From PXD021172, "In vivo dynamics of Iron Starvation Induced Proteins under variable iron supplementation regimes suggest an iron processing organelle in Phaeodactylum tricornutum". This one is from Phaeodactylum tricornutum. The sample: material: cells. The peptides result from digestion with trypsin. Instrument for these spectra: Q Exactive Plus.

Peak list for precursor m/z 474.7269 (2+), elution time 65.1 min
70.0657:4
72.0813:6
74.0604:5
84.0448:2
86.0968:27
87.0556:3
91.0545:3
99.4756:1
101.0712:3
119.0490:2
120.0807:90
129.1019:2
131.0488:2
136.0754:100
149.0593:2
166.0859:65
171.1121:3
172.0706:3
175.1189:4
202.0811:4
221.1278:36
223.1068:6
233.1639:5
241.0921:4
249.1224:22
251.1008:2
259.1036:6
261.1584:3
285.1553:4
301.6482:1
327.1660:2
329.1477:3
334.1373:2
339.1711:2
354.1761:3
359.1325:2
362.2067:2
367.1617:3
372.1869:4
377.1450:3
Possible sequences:
1. TFIGNSYF [fair]
Precursor neutral mass: 947.439 Da
Peak annotations: 136.0754 -> Y immonium; 120.0807 -> F immonium; 166.0859 -> y1; 221.1278 -> a2; 86.0968 -> L/I immonium; 249.1224 -> b2; 223.1068 -> int. SY-CO; 259.1036 -> int. GNS; 233.1639 -> int. FI-CO; 74.0604 -> a1; 285.1553 -> int. IGN; 202.0811 -> int. NS; 372.1869 -> int. IGNS; 241.0921 -> int. GNS-H2O; 87.0556 -> N immonium; 172.0706 -> int. GN; 329.1477 -> y2; 171.1121 -> int. IG; 261.1584 -> int. FI; 251.1008 -> int. SY; 362.2067 -> b3